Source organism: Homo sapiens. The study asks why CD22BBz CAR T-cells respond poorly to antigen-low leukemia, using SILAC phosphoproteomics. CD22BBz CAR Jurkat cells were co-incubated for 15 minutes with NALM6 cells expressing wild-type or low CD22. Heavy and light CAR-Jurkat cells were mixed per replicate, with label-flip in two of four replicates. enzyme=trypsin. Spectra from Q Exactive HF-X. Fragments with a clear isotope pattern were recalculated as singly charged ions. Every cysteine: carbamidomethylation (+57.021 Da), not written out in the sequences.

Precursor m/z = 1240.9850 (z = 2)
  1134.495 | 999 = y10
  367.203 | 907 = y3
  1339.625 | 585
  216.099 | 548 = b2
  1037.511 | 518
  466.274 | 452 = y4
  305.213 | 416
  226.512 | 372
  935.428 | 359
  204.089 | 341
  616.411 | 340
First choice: SQS(+79.97)SSLLDM(+15.99)GNMSAS(+79.97)DLDVADR(+6.02)
Estimated confidence: speculative, 10%
Other candidates: SQSSS(+79.97)LLDM(+15.99)GNMSAS(+79.97)DLDVADR(+6.02) (speculative, 10%); SQSS(+79.97)SLLDM(+15.99)GNMSAS(+79.97)DLDVADR(+6.02) (speculative, 10%); SQSSSLLDM(+15.99)GNMS(+79.97)AS(+79.97)DLDVADR(+6.02) (speculative, 5%); something unlisted (fair, 65%)
The fragments leave the site open.
Observed mass: 2479.955 Da